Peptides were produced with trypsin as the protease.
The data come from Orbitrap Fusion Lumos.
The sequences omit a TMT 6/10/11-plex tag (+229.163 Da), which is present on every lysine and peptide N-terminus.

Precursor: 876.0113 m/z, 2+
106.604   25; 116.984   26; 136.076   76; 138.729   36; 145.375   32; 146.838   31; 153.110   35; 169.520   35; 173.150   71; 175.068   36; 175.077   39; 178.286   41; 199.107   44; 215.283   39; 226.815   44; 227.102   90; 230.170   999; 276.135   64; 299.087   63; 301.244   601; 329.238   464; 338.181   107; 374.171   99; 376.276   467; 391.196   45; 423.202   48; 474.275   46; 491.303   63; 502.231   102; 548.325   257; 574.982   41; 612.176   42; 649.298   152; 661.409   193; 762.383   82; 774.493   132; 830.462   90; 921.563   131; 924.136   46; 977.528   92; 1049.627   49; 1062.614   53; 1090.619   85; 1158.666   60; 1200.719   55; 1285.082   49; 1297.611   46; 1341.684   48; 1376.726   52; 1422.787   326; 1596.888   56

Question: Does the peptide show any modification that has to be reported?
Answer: None.

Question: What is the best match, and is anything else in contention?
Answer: VPEFQFLIGDK [very high]

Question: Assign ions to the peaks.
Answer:
* 199.107 = int(PE-CO)
* 227.102 = int(PE)
* 230.170 = cleaved tag
* 276.135 = int(FQ)
* 301.244 = a1
* 329.238 = b1
* 374.171 = int(PEF)
* 376.276 = y1
* 423.202 = int(FQF)
* 474.275 = y2-NH3
* 491.303 = y2
* 502.231 = int(PEFQ)
* 548.325 = y3
* 649.298 = int(PEFQF)
* 661.409 = y4
* 762.383 = int(PEFQFL)
* 774.493 = y5
* 830.462 = b5
* 921.563 = y6
* 977.528 = b6
* 1049.627 = y7
* 1062.614 = a7
* 1090.619 = b7
* 1422.787 = y10

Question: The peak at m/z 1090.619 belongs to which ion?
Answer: Assignment for m/z 1090.619: b7, i.e. the first 7 residues (VPEFQFL), charge 1+.

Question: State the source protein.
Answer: Mannose-6-phosphate isomerase (A0A8C0RGH7), residues 352 to 362; number of other genes with the same peptide: 9.

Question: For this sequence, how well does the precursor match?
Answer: Using the theoretical m/z of 876.0108, one obtains an error of +0.5 ppm.